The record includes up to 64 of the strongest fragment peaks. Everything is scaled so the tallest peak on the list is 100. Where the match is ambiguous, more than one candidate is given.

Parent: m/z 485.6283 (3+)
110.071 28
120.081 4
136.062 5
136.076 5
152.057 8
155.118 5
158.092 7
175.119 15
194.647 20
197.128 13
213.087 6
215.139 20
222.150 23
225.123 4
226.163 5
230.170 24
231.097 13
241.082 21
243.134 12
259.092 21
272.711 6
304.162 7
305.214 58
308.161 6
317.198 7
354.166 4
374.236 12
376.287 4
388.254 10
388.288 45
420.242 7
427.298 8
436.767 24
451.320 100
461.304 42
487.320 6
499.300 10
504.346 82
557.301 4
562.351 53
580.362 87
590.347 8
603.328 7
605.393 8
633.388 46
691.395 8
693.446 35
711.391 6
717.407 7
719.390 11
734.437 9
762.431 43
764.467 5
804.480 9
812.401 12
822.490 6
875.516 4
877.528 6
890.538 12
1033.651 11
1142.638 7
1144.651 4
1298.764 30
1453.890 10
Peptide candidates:
1) AK[TMTpro]EELEK[TMTpro], 0.70
2) [TMTpro]-SIQELEK[TMTpro], 0.25
Different peptides fit this precursor.
Observed mass: 1453.863 Da
Annotation, taking the likeliest candidate: 215.139 int. EL-28 | 225.123 int. EL-18 | 226.163 y1^2 | 231.097 int. EE-28 | 241.082 int. EE-18 | 243.134 int. EL | 259.092 int. EE | 305.214 intact tag | 317.198 b3^2 | 451.320 y1 | 487.320 b2-17 | 504.346 b2 | 562.351 y2-18 | 580.362 y2 | 605.393 a3 | 633.388 b3 | 691.395 int. K[TMTpro]EE | 693.446 y3 | 734.437 a4 | 762.431 b4 | 804.480 y4-18 | 822.490 y4 | 875.516 b5

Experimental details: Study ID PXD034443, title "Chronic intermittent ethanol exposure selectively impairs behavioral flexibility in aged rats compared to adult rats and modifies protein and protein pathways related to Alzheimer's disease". Source species: Rattus norvegicus. Conditions of this sample: material: hippocampus; time: young adult (8 weeks old at start); extract: phosphopeptide enrichment; tmt mix: ethanol gavage and water gavage rats; fraction: 10. Peptides were generated by digestion with trypsin. MS/MS acquired on Q Exactive HF.